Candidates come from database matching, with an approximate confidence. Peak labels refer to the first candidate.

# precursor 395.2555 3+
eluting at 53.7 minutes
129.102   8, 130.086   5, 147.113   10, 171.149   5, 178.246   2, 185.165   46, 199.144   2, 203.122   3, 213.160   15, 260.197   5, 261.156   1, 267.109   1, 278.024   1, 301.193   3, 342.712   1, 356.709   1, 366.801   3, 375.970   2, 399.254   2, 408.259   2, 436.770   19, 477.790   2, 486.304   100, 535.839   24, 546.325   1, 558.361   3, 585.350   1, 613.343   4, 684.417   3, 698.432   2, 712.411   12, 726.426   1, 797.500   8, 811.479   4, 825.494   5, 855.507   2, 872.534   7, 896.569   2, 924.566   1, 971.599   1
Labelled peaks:
147.113	y1 +K
260.197	y2 +I
546.325	y5 +TGQ
408.259	y7(2+) +LR
872.534	y8 +G
436.770	y8(2+)
971.599	y9 +V
486.304	y9(2+)
535.839	y10(2+) +V
213.160	b2 +LV
924.566	b9
129.102	y1-18
130.086	y1-17
684.417	y6-18
342.712	y6-18(2+)
797.500	y7-18
399.254	y7-18(2+)
855.507	y8-17
477.790	y9-17(2+)
185.165	a2
896.569	a9
171.149	int(VV-28)
199.144	int(VV)
Call: LVVGLRTGQIK 99%
Mods: none | Molecular formula: C53H98N16O14 | Calculated monoisotopic mass: 1182.7448 Da | Precursor error: -0.1 ppm | Explained intensity: 84% | Backbone bonds with an ion: 7 of 10 | Protein match: Enolase 1 (ENO1, P00924) | Protein positions: 387-397 | Species: Saccharomyces cerevisiae | Peptide ends: one end was not made by the enzyme | Order not shown by the fragments: L5-R6, T7-Q9

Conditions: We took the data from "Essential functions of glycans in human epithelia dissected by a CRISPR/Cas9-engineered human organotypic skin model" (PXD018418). Sample: Homo sapiens. Sample details: run type: fraction series; strain: N/TERT-1 keratinocytes; material: cells; medium: Keratinocyte Serum-free Medium; extract: Jacalin LWAC O-GalNAc glycopeptide enrichment after neuraminidase; fraction: high pH fraction 4. Proteolytic enzyme: trypsin. The instrument used was Orbitrap Fusion Lumos.